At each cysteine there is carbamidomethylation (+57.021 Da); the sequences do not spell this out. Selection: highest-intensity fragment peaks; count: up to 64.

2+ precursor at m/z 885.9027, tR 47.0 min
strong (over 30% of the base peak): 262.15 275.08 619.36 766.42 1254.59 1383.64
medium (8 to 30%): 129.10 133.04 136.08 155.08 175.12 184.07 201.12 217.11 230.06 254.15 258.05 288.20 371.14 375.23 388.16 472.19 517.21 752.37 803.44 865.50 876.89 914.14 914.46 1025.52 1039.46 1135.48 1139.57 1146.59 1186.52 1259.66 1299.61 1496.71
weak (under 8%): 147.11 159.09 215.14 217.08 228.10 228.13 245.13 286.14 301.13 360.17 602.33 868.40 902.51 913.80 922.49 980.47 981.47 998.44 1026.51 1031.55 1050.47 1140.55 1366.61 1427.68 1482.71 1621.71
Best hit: CNLEDNCVFPFISR - 0.99
Mods: only the fixed ones; Chemical formula: C76H115N21O24S2; Calculated mass: 1769.7865 Da; Error: +2.4 ppm; Intensity explained: 59%; Backbone bonds with an ion: 11 of 13; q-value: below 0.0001; Stretches of unproven order: C1-N2, P10-F11
Assigned peaks:
- y5+, 619.36
- y6+, 766.42
- b2+, 275.08
- y10+, 1254.59
- y11+, 1383.64
- y2+, 262.15
- b3+, 388.16
- y9+, 1139.57
- y1+, 175.12
- y7+, 865.50
- a1+, 133.04
- y8+, 1025.52
- y12+, 1496.71
- b2-NH3+, 258.05
- y3+, 375.23
- IS internal, 201.12
- b3-NH3+, 371.14
- b4+, 517.21
- NL internal, 228.13
- a3+, 360.17
- y11-NH3+, 1366.61
- FP internal, 245.13
- y5-NH3+, 602.33

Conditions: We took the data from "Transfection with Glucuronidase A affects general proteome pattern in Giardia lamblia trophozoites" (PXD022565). Organism(s): Giardia duodenalis assemblage B. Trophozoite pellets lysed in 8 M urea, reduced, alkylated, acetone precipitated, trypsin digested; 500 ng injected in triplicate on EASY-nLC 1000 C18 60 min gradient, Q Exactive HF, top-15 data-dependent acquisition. Sample conditions: strain: WBC6; material: trophozoites; genotype: wild type (untransfected); medium: modified TYI-S-33. Cleavage enzyme: trypsin. The mass spectrometer used was Q Exactive HF, with HCD as the fragmentation method.